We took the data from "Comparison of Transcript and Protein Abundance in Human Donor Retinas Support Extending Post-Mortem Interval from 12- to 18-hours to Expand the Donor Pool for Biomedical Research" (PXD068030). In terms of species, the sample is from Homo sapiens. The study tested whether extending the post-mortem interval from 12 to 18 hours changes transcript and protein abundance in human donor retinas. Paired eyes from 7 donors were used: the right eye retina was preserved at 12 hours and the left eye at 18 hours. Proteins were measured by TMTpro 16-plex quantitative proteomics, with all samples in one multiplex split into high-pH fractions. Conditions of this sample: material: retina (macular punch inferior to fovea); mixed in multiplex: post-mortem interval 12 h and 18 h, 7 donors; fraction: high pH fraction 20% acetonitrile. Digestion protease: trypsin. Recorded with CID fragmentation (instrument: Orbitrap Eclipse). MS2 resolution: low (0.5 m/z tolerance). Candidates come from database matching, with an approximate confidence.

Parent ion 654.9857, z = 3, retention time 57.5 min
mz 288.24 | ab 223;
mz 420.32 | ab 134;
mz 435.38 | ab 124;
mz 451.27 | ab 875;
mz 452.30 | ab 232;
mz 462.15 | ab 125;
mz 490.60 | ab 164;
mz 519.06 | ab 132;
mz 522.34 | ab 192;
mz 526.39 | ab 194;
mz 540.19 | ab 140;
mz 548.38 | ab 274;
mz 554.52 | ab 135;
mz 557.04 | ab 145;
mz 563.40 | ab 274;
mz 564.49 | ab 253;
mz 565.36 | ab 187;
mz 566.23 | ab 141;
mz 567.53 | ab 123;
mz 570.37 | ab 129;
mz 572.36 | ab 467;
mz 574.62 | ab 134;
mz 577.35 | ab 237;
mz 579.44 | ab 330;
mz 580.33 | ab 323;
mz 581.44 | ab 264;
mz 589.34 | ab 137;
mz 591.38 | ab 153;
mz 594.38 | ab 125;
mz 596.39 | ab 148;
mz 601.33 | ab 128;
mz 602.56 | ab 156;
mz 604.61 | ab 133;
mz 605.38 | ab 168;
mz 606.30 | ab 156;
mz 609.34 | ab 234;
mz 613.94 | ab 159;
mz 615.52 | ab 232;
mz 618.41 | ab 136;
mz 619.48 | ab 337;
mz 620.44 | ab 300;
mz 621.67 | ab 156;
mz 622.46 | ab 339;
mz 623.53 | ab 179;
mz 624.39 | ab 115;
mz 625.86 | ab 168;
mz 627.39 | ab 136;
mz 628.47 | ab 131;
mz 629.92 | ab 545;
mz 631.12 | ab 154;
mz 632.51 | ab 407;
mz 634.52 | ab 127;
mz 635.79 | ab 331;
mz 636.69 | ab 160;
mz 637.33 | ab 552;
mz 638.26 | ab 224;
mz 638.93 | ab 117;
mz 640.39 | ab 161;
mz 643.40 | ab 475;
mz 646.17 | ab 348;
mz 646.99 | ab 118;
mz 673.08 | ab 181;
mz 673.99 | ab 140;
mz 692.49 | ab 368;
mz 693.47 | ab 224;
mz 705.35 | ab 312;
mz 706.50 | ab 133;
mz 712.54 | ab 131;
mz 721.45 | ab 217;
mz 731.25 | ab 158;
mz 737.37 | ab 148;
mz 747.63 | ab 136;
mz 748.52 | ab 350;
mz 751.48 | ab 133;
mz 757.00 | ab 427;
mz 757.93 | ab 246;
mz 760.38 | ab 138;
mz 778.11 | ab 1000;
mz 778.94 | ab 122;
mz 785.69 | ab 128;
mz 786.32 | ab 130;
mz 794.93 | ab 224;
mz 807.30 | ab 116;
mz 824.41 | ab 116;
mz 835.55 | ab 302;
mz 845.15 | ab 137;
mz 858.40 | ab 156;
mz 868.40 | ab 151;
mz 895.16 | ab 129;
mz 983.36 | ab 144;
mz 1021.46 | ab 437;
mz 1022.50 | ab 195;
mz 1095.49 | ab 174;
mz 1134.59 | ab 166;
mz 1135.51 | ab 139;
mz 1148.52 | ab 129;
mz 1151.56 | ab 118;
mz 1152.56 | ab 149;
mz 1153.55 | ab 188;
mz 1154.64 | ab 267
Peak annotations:
462.15 → y4
577.35 → y5 +N(+0.98)
705.35 → y6 +Q
868.40 → y7 +Y
983.36 → y8 +D
613.94 → y10^2+ +DQ
622.46 → b3 +(+304.21)-FGI
737.37 → b4 +D
1095.49 → b7 +DQD
548.38 → b7^2+
629.92 → b8^2+ +Y
751.48 → b10^2+ +QN(+0.98)
794.93 → b11^2+ +S
895.16 → b13^2+ +VT
835.55 → b12-H2O^2+
594.38 → a3
623.53 → b3 isotope
706.50 → y6 isotope
Candidate: (+304.21)-FGIDDQDYQN(+0.98)SVTR
Confidence: uncertain
Neutral mass: 1961.935 Da